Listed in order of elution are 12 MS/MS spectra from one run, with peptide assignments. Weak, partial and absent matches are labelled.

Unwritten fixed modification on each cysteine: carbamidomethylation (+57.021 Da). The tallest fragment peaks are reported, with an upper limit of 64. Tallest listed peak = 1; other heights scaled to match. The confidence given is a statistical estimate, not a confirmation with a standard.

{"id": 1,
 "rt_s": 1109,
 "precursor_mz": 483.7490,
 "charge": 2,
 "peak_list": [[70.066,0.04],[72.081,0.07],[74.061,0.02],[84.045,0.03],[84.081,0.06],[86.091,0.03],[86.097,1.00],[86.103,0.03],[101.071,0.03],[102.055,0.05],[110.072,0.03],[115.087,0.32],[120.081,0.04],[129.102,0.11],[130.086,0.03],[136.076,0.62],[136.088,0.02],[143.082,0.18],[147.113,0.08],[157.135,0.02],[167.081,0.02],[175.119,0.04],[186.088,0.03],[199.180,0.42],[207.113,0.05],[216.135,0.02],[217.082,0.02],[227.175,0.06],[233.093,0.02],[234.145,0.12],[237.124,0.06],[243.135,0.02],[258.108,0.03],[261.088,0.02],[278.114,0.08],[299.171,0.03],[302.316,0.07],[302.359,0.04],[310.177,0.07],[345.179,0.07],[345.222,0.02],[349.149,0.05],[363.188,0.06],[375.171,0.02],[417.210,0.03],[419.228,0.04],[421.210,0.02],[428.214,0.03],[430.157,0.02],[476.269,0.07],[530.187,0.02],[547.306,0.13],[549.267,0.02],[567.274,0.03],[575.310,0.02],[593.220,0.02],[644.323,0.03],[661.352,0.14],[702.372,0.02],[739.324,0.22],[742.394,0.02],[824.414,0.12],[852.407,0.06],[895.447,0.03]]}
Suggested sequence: AAYNALESK
Reliability: 99%
Intensity explained: 66%
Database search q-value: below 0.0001
Protein's organism: Giardia duodenalis
Annotation:
E-H2O immonium 84.045
K-NH3 immonium 84.081
L/I immonium 86.097
E immonium 102.055
a2 115.087
y1-H2O 129.102
y1-NH3 130.086
Y immonium 136.076
b2 143.082
y1 147.113
internal NA 186.088
y2-H2O 216.135
internal ES 217.082
y2 234.145
internal LE 243.135
internal YN 278.114
internal NAL 299.171
y3-H2O 345.179
internal AYN 349.149
y3 363.188
internal NALE 428.214
y4 476.269
y5 547.306
y6-NH3 644.323
y6 661.352
y7 824.414
y8 895.447

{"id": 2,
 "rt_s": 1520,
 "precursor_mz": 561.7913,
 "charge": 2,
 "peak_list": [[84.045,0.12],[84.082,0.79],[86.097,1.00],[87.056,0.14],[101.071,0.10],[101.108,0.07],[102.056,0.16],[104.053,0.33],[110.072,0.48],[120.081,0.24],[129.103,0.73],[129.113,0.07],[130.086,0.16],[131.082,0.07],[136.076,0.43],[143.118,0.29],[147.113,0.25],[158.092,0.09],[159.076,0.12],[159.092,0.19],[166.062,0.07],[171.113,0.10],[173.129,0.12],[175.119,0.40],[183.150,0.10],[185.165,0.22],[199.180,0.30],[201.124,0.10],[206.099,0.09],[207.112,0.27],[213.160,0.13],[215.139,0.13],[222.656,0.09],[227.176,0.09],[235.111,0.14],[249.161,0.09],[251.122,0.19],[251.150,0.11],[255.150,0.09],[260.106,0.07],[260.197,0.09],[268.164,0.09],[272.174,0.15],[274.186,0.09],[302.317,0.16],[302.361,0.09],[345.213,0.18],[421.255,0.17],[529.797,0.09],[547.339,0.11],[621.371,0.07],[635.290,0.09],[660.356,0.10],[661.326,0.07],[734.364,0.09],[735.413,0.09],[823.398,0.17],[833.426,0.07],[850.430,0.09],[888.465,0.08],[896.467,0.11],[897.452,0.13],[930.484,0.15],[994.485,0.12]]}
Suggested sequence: AYEVLSDPTK
Reliability: 90%
Intensity explained: 39%
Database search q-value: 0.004
Annotation:
E-H2O immonium 84.045
K-NH3 immonium 84.082
L/I immonium 86.097
K immonium 101.108
E immonium 102.056
y1-H2O 129.103
y1-NH3 130.086
Y immonium 136.076
y1 147.113
a2 207.112
b2 235.111
y3 345.213
y6 660.356
y8 888.465

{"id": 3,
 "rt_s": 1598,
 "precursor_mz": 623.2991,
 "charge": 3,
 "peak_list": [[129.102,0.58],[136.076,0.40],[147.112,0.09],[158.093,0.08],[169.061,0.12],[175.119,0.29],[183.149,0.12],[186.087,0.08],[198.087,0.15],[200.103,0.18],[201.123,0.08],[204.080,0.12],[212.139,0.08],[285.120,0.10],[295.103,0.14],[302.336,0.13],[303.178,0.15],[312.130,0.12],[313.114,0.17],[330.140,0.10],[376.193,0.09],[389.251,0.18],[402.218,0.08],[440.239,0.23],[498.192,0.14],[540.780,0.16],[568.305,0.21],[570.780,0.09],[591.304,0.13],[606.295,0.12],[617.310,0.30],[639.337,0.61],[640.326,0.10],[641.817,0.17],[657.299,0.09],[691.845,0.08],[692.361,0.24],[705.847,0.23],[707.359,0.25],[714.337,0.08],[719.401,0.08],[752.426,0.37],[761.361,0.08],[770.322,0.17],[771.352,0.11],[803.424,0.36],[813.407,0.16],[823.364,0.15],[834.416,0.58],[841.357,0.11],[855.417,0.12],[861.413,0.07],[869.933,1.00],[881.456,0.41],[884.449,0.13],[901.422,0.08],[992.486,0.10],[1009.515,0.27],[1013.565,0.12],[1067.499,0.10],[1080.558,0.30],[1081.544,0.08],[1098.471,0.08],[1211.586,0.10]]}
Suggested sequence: QGGSQGAAMAQEIAQHQR
Reliability: 99%
Intensity explained: 46%
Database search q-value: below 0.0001
Annotation:
a2 158.093
b2-NH3 169.061
y1 175.119
b2 186.087
internal AQ 200.103
y2 303.178
b4-H2O 312.130
b4-NH3 313.114
b4 330.140
y3 440.239
b6-NH3 498.192
y9²⁺ 540.780
y4 568.305
y10²⁺ 606.295
y5 639.337
y11²⁺ 641.817
b8 657.299
y13²⁺ 705.847
y6 752.426
y14-NH3²⁺ 761.361
b9-H2O 770.322
y15²⁺ 813.407
b10-H2O 841.357
y17-H2O²⁺ 861.413
y7 881.456
y8-NH3 992.486
y8 1009.515
y9 1080.558
b12-H2O 1098.471
y10 1211.586

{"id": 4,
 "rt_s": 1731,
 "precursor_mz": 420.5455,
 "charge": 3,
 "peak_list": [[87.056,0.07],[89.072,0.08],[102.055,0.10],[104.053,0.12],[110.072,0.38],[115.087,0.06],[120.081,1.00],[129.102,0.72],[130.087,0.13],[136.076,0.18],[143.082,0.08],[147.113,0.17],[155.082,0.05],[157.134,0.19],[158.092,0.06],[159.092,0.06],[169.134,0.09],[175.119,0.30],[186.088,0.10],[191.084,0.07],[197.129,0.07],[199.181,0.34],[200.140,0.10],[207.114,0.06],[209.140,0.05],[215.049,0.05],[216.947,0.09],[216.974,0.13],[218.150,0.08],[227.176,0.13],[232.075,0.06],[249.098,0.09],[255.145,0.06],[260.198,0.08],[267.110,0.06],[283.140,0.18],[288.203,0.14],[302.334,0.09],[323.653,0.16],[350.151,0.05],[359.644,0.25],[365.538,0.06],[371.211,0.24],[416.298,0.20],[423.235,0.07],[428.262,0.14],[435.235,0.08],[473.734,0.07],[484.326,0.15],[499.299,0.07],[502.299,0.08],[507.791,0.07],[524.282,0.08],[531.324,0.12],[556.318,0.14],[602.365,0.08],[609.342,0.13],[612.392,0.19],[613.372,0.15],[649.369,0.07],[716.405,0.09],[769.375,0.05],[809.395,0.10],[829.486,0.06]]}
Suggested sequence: ALEHCDLFVR
Reliability: 90%
Intensity explained: 26%
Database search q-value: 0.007
Annotation:
E immonium 102.055
H immonium 110.072
F immonium 120.081
a2 157.134
y1-NH3 158.092
y1 175.119
y7²⁺ 473.734
y5 649.369
y6 809.395
Likely interfering peptide: FPGQLNADLRK/3 at m/z 420.23, with y1 147.113, y3 416.298, y4 531.324, y5 602.365, y6 716.405, y7 829.486

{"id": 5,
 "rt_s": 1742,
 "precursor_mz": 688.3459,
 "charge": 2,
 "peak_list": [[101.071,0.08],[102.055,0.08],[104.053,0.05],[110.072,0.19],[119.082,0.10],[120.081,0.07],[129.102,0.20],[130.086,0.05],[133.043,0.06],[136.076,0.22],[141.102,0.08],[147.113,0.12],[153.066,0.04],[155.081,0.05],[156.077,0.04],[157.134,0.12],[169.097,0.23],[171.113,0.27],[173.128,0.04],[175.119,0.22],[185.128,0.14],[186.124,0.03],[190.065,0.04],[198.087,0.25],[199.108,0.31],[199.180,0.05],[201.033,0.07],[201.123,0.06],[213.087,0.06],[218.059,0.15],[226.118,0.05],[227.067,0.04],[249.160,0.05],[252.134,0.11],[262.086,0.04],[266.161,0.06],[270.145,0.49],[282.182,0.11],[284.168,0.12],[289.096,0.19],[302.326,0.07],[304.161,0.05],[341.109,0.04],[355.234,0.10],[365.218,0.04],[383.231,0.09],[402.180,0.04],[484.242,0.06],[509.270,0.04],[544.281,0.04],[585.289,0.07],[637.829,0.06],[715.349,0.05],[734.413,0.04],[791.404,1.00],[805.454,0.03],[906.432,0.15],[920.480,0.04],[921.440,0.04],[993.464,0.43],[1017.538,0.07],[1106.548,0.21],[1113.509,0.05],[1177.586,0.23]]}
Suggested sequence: TPALSDPNYIER
Reliability: 99%
Intensity explained: 65%
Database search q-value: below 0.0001
Annotation:
E immonium 102.055
Y immonium 136.076
internal PA-CO 141.102
internal AL-CO 157.134
internal PA 169.097
a2 171.113
internal LS-CO 173.128
y1 175.119
internal AL 185.128
b2 199.108
internal LS 201.123
internal DP 213.087
b3-H2O 252.134
b3 270.145
internal PAL 282.182
y2 304.161
a4 355.234
b4-H2O 365.218
b4 383.231
internal PALSD 484.242
b6 585.289
y11²⁺ 637.829
y6 791.404
y7 906.432
y8 993.464
y9 1106.548
y10 1177.586

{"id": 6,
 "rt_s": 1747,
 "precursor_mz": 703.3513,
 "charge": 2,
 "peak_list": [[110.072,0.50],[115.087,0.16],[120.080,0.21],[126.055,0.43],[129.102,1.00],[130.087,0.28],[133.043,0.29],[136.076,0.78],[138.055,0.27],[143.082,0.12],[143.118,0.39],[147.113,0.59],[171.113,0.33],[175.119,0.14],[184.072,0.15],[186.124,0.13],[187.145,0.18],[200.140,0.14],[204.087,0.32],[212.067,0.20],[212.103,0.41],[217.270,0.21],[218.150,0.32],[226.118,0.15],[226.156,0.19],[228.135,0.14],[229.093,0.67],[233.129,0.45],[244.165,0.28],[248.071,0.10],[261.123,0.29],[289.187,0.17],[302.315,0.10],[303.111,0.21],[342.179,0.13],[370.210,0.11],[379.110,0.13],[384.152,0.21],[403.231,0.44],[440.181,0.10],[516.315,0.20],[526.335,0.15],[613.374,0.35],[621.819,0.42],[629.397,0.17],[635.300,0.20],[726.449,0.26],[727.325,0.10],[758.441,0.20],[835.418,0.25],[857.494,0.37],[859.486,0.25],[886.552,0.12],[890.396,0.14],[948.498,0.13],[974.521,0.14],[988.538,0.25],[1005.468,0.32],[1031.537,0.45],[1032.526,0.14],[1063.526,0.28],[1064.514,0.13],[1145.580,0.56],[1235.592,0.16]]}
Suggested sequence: YPNGDTELINAAK
Reliability: 99%
Intensity explained: 43%
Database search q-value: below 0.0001
Annotation:
y1-H2O 129.102
y1-NH3 130.087
Y immonium 136.076
y1 147.113
y2-H2O 200.140
y2 218.150
a2 233.129
b2 261.123
y3 289.187
internal INAA 370.210
internal PNGD 384.152
y4 403.231
y5 516.315
y12²⁺ 621.819
y6 629.397
y7 758.441
y8 859.486
b8 890.396
y9 974.521
y10 1031.537
y11 1145.580

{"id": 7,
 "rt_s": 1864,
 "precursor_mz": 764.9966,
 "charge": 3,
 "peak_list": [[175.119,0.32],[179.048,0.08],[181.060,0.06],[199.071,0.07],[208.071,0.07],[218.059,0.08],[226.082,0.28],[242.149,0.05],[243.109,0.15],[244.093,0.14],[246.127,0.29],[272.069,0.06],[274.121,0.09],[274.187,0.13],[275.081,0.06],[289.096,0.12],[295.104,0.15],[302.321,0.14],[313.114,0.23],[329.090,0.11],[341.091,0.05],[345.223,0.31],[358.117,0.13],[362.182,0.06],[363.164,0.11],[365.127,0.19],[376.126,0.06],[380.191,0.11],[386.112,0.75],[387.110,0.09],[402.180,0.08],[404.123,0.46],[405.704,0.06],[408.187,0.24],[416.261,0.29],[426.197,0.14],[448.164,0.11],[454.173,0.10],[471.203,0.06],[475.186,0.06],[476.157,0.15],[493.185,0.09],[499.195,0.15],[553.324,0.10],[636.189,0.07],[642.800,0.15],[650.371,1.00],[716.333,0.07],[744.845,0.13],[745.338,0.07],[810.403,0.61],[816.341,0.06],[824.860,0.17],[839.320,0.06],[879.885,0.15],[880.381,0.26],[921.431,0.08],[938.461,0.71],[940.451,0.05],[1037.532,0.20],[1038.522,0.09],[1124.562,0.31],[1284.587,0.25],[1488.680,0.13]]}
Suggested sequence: ENCIQCGFCSVQCPHAAVR
Reliability: 99%
Intensity explained: 75%
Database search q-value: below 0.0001
Protein's organism: Giardia duodenalis
Annotation:
y1 175.119
internal CG 218.059
b2-H2O 226.082
internal IQ 242.149
b2 244.093
internal CI-CO 246.127
internal CI 274.121
y2 274.187
internal NC 275.081
internal QC 289.096
y3 345.223
internal CGF 365.127
a3 376.126
b3-H2O 386.112
internal CIQ 402.180
b3 404.123
y7²⁺ 405.704
y4 416.261
internal QCGF 493.185
b4-H2O 499.195
y5 553.324
y11²⁺ 642.800
y6 650.371
y12²⁺ 716.333
y13²⁺ 744.845
y7 810.403
y14-NH3²⁺ 816.341
y14²⁺ 824.860
y15-H2O²⁺ 879.885
y15-NH3²⁺ 880.381
y8-NH3 921.431
y8 938.461
y9 1037.532
y10 1124.562
y11 1284.587
y13 1488.680

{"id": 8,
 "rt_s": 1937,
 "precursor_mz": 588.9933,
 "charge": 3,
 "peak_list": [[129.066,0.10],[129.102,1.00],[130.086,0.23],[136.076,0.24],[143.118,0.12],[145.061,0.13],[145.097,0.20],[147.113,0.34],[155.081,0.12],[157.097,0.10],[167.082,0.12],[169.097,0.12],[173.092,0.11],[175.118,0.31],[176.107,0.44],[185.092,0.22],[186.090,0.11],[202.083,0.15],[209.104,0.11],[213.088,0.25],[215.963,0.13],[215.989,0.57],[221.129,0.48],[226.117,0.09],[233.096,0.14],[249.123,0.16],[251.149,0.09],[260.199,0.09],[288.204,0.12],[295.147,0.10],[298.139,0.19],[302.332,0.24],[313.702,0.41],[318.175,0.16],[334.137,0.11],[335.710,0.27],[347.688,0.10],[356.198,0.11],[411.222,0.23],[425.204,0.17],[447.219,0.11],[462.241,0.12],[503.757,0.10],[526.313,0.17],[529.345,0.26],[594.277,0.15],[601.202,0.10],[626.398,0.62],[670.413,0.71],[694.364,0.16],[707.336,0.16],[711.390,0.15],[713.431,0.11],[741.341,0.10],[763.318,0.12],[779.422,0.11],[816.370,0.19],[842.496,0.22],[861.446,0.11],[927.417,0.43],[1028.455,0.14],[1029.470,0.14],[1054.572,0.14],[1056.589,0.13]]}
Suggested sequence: KFLHANPDTAPAELLK
Reliability: 90%
Intensity explained: 33%
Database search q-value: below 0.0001
Annotation:
y1-H2O 129.102
y1-NH3 130.086
y1 147.113
y2 260.199
internal PAE 298.139
y6²⁺ 335.710
b6-NH3²⁺ 347.688
b6²⁺ 356.198
internal PAEL 411.222
b8²⁺ 462.241
b9-H2O²⁺ 503.757
b4 526.313
y6 670.413
b6-NH3 694.364
b6 711.390
y8 842.496
y10 1054.572
Likely interfering peptide: SGGPSAHLPSGTSPGAILR/3 at m/z 587.98, with b2 145.061, y1 175.118, b3 202.083, y2 288.204, y5 529.345, y6 626.398, y7 713.431

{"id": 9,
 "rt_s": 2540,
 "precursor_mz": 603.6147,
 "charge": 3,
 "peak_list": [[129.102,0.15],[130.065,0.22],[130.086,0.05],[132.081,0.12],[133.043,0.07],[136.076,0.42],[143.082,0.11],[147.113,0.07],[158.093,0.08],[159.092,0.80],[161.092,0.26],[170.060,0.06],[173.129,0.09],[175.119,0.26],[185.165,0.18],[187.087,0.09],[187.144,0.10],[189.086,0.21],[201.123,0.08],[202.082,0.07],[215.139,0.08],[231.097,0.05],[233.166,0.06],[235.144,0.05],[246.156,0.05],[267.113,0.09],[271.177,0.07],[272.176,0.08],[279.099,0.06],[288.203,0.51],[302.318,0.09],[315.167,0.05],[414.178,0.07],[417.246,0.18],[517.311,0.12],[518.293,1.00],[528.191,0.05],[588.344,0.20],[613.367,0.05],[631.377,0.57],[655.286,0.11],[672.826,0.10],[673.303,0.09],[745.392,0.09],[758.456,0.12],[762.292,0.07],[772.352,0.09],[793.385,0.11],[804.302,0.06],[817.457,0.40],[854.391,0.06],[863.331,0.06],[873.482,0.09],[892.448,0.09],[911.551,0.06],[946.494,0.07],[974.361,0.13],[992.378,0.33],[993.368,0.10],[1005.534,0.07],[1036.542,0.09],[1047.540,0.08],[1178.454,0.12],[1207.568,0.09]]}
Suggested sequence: TSFEHCTEWLTELR
Reliability: 99%
Intensity explained: 61%
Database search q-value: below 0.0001
Protein's organism: Giardia duodenalis
Annotation:
C(cam) immonium 133.043
y1-NH3 158.093
W immonium 159.092
a2 161.092
y1 175.119
internal LT-CO 187.144
b2 189.086
internal LT 215.139
internal TE 231.097
y2-NH3 271.177
y2 288.203
internal FEH 414.178
y3 417.246
y4 518.293
y5-H2O 613.367
y5 631.377
y10²⁺ 672.826
b6 762.292
y6 817.457
y13²⁺ 854.391
b7 863.331
y7 946.494
b8-H2O 974.361
b8 992.378
y8 1047.540
b9 1178.454
y9 1207.568

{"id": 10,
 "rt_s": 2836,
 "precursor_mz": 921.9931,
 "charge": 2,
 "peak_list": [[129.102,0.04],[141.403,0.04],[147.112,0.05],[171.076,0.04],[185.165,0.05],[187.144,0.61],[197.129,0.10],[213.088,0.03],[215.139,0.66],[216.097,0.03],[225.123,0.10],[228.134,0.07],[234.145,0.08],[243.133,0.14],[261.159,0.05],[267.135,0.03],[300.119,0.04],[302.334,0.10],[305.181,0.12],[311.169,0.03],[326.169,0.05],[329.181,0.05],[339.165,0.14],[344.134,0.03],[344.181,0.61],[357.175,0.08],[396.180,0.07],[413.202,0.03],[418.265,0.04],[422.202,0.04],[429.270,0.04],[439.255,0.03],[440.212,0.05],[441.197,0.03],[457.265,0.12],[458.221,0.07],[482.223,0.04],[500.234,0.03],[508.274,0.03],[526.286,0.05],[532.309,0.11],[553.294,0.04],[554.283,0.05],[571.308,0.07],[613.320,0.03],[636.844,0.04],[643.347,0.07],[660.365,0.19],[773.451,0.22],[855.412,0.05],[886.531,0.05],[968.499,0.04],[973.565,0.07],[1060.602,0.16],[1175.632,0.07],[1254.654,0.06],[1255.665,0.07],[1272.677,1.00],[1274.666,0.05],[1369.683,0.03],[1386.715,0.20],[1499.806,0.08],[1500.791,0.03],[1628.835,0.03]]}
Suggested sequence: TLELNPDSSIIQNLASK
Reliability: 99%
Intensity explained: 86%
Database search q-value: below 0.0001
Protein's organism: Giardia duodenalis
Annotation:
y1-H2O 129.102
y1 147.112
a2 187.144
b2-H2O 197.129
internal PD 213.088
b2 215.139
internal LE-H2O 225.123
internal LN 228.134
y2 234.145
internal LE 243.133
internal PDS 300.119
y3 305.181
b3-H2O 326.169
internal ELN-H2O 339.165
b3 344.181
internal ELN 357.175
y4 418.265
a4 429.270
b4-H2O 439.255
internal LNPD 440.212
b4 457.265
internal PDSSI 500.234
y5 532.309
b5-H2O 553.294
b5-NH3 554.283
b5 571.308
internal PDSSII 613.320
y12²⁺ 636.844
y6-NH3 643.347
y6 660.365
y7 773.451
y8 886.531
y9 973.565
y10 1060.602
y11 1175.632
y12-H2O 1254.654
y12-H2O M+1 1255.665
y12 1272.677
y13-NH3 1369.683
y13 1386.715
y14 1499.806
y15 1628.835

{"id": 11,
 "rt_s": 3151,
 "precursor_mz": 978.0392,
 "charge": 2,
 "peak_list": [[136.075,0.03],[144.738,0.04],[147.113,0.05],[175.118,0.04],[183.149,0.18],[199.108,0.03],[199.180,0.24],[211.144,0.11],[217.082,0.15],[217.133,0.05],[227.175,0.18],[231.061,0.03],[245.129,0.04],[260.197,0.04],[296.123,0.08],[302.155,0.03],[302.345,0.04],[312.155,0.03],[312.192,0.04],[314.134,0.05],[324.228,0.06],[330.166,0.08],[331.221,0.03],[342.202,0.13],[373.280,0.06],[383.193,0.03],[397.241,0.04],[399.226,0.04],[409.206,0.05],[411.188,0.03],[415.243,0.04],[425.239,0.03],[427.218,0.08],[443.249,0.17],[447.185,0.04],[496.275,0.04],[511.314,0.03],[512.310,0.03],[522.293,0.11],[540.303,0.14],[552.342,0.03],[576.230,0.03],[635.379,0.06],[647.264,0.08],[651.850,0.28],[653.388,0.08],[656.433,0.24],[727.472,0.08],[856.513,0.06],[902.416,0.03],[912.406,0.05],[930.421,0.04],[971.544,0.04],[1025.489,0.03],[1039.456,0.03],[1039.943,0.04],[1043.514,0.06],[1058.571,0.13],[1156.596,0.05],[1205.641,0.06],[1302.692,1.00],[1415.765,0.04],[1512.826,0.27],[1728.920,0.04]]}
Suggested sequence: IIDTPIPFSDEAPSVLIK
Reliability: 99%
Intensity explained: 83%
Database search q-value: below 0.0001
Protein's organism: Giardia duodenalis
Annotation:
y1 147.113
internal PI-CO 183.149
internal TP 199.108
a2 199.180
internal PI 211.144
internal DT 217.082
internal PF-CO 217.133
b2 227.175
internal PF 245.129
y2 260.197
internal DTP-H2O 296.123
internal IDT-H2O 312.155
internal TPI 312.192
internal DTP 314.134
internal IDT 330.166
b3 342.202
y3 373.280
internal PSVL 397.241
b4-H2O 425.239
internal IDTP 427.218
b4 443.249
internal PFSD 447.185
a5 512.310
b5-H2O 522.293
b5 540.303
internal PFSDE 576.230
b6-H2O 635.379
internal PFSDEA 647.264
y12²⁺ 651.850
b6 653.388
y6 656.433
y7 727.472
y8 856.513
y9 971.544
y10 1058.571
y11 1205.641
y12 1302.692
y13 1415.765
y14 1512.826

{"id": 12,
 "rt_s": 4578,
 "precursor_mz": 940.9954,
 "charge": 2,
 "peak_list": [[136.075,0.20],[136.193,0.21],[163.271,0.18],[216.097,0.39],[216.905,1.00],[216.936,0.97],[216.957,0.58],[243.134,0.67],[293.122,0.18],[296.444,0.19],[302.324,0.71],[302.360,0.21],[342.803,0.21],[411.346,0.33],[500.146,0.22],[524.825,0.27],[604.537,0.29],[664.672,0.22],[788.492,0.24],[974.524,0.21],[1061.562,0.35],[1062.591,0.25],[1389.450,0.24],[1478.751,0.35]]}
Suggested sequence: IEVTYDVSADGVLTVTAK
Reliability: 60%
Annotation:
Y immonium 136.075
b2 243.134
y8 788.492

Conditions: Derived from Giardia duodenalis assemblage B. Experimental condition: strain: WBC6; material: trophozoites; genotype: wild type (untransfected); medium: modified TYI-S-33. For digestion, trypsin was used. Setup: Q Exactive HF, HCD.